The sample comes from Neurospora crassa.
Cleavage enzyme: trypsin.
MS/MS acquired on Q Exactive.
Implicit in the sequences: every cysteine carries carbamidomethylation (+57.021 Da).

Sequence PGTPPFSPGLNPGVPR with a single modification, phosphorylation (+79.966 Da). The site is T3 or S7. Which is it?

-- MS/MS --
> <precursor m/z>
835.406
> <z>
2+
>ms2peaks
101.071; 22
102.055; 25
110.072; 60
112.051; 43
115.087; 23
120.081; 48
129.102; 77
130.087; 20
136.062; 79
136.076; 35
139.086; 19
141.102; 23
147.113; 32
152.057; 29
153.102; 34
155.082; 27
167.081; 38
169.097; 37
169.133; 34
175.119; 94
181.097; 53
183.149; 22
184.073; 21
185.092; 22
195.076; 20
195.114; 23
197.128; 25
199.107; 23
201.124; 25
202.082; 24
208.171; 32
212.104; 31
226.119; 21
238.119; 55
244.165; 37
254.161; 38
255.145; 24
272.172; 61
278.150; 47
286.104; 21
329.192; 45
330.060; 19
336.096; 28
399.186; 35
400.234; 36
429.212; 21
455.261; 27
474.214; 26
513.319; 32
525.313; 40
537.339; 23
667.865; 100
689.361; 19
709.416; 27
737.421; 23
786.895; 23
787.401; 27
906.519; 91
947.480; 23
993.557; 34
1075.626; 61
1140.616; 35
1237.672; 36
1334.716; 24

The site of modification is T3; the peptide is PGT[Phospho]PPFSPGLNPGVPR. Supporting ion data: y(13)^2+ at 667.865, y(11) at 1140.616 and y(12) at 1237.672. Fit: T3, not S7.

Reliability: very strong
Identified fragments: 667.865 y(13)^2+ | 175.119 y(1) | 906.519 y(9) | 272.172 y(2) | 238.119 b(3)-H3PO4 | 120.081 F immonium | 525.313 y(5) | 254.161 y(2)-H2O | 1237.672 y(12) | 1140.616 y(11) | 993.557 y(10) | 336.096 b(3) | 155.082 b(2) | 255.145 y(2)-NH3 | 1334.716 y(13) | 429.212 int(PPFS)